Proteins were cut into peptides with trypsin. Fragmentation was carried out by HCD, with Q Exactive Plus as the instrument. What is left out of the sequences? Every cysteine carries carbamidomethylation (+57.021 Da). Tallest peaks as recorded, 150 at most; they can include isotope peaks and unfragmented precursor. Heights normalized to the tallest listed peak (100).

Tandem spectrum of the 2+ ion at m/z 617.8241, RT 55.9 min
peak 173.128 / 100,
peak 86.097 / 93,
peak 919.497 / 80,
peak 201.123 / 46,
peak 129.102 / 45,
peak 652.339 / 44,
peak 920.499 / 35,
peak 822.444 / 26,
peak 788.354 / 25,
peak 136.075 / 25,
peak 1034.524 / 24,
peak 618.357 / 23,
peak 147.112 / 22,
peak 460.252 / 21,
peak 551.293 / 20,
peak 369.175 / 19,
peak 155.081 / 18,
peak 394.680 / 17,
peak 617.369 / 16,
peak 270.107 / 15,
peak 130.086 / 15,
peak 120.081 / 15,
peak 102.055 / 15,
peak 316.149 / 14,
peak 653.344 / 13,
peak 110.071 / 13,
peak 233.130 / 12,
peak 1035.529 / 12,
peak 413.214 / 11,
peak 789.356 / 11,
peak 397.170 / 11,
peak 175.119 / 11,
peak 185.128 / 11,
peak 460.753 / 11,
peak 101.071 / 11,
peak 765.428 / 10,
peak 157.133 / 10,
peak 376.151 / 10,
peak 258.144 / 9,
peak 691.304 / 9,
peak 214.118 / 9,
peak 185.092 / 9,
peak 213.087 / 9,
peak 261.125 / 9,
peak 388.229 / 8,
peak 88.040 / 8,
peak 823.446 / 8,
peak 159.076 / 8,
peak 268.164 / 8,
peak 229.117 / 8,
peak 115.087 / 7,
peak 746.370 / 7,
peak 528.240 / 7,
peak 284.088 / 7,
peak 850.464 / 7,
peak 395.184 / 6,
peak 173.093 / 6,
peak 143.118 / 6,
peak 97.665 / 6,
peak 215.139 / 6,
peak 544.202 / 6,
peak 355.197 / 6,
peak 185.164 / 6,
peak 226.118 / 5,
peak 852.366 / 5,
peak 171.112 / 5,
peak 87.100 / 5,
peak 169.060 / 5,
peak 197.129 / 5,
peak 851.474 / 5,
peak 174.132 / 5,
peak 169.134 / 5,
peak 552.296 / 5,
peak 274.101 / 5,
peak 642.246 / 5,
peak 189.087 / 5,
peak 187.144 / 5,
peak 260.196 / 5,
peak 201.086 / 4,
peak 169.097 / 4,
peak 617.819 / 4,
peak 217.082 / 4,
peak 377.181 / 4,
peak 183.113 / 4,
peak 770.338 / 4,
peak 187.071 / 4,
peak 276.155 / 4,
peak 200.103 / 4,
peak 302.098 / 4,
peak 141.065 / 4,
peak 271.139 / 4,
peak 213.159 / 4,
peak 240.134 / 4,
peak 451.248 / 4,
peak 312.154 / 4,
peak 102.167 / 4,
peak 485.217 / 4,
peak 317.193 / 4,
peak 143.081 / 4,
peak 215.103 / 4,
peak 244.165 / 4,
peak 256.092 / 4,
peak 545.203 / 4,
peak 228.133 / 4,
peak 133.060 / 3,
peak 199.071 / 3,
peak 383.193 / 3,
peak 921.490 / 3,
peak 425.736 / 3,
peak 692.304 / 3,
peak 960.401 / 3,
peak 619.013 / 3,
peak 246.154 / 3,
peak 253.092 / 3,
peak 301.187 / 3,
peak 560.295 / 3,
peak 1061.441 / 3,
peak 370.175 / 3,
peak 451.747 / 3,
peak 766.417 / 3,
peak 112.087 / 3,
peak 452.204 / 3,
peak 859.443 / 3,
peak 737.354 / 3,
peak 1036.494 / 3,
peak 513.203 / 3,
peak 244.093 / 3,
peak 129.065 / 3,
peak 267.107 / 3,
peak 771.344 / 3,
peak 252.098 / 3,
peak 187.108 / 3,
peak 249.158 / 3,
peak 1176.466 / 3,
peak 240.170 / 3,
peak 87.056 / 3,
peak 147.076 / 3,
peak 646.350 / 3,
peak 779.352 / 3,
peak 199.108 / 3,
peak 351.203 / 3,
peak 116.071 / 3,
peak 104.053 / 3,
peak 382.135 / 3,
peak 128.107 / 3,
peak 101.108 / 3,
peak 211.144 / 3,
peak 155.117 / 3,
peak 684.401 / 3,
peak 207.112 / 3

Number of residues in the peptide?
Number of residues: 12.

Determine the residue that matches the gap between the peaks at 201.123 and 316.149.
The residue mass of aspartate (D) is 115.027, which matches the gap of 115.026.

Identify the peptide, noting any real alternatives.
TVDPGLTYAAAR
P(correct): 99%

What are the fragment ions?
immonium L/I at 86.097, immonium L/I isotope at 87.100, immonium D at 88.040, immonium R-NH3 at 112.087, AA-CO internal at 115.087, immonium Y at 136.075, AA internal at 143.081, GL-CO internal at 143.118, PG internal at 155.081, GL internal at 171.112, a2+ at 173.128, a2+ isotope at 174.132, y1+ at 175.119, b2-H2O+ at 183.113, DP-CO internal at 185.092, VD-CO internal at 187.108, LT-CO internal at 187.144, LT-H2O internal at 197.129, b2+ at 201.123, DP internal at 213.087, AAA internal at 214.118, VD internal at 215.103, LT internal at 215.139, y2+ at 246.154, PGL internal at 268.164, DPG internal at 270.107, VDP internal at 312.154, b3+ at 316.149, y3+ at 317.193, VDPG internal at 369.175, VDPG internal isotope at 370.175, YAAA internal at 377.181, DPGL internal at 383.193, y4+ at 388.229, y9-H2O++ at 451.248, y9-H2O++ isotope at 451.747, y9++ at 460.252, y9++ isotope at 460.753, y5+ at 551.293, y5+ isotope at 552.296, precursor++ at 617.819, y6+ at 652.339, y6+ isotope at 653.344, y7+ at 765.428, y8+ at 822.444, y8+ isotope at 823.446, y9+ at 919.497, y9+ isotope at 920.499, y10+ at 1034.524, y10+ isotope at 1035.529

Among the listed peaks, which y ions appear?
y1, y2, y3, y4, y5, y6, y7, y8, y9 and y10.

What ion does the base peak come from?
m/z 173.128 = a2+; the first 2 residues (TV), charge 1+, minus CO.

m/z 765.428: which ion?
At m/z 765.428 the ion is y7+, which denotes the last 7 residues (LTYAAAR), charge 1+.